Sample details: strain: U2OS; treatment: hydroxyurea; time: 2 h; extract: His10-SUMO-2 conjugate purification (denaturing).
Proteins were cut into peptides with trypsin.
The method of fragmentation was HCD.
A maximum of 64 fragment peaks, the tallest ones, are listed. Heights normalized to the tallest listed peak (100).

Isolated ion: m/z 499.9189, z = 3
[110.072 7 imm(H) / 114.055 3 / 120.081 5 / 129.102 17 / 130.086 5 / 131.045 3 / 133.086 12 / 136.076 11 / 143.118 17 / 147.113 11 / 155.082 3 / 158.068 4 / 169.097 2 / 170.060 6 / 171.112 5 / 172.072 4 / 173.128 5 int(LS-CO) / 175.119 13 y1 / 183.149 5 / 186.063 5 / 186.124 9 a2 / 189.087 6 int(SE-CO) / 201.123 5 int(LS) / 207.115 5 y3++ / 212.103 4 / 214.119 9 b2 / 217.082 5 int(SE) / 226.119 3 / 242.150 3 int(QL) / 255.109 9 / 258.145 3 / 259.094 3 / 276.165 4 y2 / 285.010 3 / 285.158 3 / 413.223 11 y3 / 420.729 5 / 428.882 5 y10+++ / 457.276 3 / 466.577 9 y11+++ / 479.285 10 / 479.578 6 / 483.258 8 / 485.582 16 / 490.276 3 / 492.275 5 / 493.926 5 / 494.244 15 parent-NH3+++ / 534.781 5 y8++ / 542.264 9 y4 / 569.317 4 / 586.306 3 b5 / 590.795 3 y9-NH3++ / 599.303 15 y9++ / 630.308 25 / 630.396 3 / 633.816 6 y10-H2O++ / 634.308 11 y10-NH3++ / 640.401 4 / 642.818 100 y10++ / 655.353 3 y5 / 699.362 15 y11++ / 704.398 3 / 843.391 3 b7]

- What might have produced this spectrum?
  (+43.01)-GLSEREQLEHTR
Conf.: almost certain